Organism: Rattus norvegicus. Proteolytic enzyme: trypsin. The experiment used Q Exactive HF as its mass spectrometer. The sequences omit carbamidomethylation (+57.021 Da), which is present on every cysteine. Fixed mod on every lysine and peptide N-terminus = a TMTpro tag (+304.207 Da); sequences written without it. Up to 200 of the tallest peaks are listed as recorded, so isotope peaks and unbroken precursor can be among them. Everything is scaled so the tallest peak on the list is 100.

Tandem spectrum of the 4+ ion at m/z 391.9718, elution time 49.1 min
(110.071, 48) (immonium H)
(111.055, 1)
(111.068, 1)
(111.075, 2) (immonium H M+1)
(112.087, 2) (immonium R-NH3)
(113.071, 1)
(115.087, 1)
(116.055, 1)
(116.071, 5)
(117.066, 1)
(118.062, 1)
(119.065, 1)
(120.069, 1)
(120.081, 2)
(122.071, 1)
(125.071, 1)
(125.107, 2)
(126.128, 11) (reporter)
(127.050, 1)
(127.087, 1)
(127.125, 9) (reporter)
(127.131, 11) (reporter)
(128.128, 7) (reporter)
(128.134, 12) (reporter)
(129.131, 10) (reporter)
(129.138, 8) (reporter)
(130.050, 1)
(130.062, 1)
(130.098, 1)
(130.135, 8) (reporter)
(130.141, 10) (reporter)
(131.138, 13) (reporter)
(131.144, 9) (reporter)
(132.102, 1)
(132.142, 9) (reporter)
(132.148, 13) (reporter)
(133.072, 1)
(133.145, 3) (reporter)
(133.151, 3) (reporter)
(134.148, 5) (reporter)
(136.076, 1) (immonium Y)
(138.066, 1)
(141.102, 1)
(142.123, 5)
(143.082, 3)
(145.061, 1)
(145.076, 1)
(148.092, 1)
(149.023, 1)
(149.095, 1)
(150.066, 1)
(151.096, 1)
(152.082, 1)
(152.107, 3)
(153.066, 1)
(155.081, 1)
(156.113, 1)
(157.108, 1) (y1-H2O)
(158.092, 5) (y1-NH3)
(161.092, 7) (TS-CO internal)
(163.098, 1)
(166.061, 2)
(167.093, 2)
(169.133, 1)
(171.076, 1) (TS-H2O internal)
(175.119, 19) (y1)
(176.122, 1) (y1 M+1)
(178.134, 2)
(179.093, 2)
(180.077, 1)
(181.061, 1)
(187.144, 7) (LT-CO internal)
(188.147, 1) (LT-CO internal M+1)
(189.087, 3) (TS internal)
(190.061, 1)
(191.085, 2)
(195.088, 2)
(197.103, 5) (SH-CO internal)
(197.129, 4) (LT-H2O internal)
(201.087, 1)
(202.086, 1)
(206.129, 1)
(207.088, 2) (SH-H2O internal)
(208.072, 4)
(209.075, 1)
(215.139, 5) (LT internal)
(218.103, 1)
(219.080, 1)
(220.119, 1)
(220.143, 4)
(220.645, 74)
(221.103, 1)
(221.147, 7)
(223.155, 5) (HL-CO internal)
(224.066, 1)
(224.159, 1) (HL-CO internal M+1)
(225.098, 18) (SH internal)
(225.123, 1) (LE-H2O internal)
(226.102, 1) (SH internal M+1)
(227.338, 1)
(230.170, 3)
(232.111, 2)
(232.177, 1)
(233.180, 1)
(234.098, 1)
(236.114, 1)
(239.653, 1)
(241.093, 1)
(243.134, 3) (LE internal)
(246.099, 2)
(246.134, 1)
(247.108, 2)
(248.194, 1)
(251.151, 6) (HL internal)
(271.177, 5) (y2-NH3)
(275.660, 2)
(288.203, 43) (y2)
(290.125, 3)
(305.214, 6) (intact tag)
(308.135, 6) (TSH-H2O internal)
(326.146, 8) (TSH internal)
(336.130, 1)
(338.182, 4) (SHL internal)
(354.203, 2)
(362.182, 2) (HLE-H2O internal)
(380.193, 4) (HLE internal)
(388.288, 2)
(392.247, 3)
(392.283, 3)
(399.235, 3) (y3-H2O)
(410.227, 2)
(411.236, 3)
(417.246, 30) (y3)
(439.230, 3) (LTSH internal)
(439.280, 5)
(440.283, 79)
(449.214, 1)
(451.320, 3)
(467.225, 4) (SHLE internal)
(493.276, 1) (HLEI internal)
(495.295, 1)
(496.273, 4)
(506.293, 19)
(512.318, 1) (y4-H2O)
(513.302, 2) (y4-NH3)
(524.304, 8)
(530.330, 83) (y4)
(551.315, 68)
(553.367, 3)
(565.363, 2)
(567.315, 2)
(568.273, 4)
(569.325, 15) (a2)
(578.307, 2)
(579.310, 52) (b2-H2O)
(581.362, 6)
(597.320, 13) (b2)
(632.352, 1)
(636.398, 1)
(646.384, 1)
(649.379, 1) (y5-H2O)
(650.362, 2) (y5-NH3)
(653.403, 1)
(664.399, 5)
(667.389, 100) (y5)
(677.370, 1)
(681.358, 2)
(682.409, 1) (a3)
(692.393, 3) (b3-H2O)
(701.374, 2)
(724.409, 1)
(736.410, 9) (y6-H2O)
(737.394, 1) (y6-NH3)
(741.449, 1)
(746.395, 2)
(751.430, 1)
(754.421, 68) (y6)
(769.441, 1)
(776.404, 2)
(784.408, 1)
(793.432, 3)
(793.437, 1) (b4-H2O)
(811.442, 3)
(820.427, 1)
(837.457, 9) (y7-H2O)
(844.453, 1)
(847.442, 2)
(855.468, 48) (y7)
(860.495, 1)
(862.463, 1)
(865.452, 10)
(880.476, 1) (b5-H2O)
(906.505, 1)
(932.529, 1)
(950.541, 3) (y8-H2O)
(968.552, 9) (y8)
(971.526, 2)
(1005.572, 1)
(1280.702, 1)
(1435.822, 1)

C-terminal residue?
R (arginine).

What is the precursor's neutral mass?
Computed: 1563.858 Da. Method: (m/z − 1.00728) × 4.

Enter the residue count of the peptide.
A total of 10 residues.

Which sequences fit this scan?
{"EYLTSHLEIR": "99%"}

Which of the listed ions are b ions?
b2.